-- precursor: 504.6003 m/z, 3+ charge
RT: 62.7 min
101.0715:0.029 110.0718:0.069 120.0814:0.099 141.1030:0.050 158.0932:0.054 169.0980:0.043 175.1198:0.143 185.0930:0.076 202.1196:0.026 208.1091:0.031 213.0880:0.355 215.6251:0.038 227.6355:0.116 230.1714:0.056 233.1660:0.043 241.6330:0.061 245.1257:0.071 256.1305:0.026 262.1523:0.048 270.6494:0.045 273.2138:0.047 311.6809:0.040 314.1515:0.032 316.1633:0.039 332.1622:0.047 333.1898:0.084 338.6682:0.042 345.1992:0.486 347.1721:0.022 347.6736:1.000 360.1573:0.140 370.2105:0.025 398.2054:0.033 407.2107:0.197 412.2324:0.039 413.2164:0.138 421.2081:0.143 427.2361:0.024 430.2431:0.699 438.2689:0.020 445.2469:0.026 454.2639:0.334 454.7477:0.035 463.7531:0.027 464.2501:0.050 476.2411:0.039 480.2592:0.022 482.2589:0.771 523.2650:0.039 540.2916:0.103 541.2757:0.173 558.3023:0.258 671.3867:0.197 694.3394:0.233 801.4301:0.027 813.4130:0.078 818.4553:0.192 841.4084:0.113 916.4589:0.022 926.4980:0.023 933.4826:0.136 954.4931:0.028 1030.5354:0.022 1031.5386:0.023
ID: [TMT6plex]-DHPDFIQPASR
Chance of being right: 99%
Formula: C64[13C]4H103N18[15N]O20 | Calculated monoisotopic mass: 1510.7731 Da | Mass error: +3.9 ppm | Intensity explained: 88% | Cleavages seen: 10 of 10 | Observed mass: 1510.779 Da
Peak labels: 347.6736: b4++, 482.2589: b2, 430.2431: y4, 345.1992: b1, 213.0880: internal-PD, 454.2639: a2, 558.3023: y5, 694.3394: b4, 671.3867: y6, 818.4553: y7, 541.2757: y5-NH3, 175.1198: y1, 421.2081: b5++, 360.1573: internal-PDF, 413.2164: y4-NH3, 933.4826: y8, 841.4084: b5, 540.2916: y5-H2O, 120.0814: F immonium, 333.1898: y3, 813.4130: a5, 185.0930: internal-PD-CO, 245.1257: y2-NH3, 110.0718: H immonium, 241.6330: b2++, 230.1714: tag ion, 158.0932: y1-NH3, 141.1030: internal-PA-CO, 464.2501: b2-H2O, 262.1523: y2, 270.6494: y5-H2O++, 169.0980: internal-PA, 338.6682: b4-H2O++, 316.1633: y3-NH3, 412.2324: y4-H2O, 215.6251: y4++, 101.0715: Q immonium, 954.4931: b6, 801.4301: y7-NH3, 256.1305: internal-PAS, 926.4980: a6, 1031.5386: y9 M+1, 1030.5354: y9, 916.4589: y8-NH3

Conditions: Taxon: Desulfitobacterium hafniense DCB-2. The sample: strain: DCB-2; material: cells; extract: OFF-Gel peptide fraction; fraction: 02. The proteins were cleaved with trypsin. Precursors were fragmented using HCD; instrument: Orbitrap Fusion Lumos.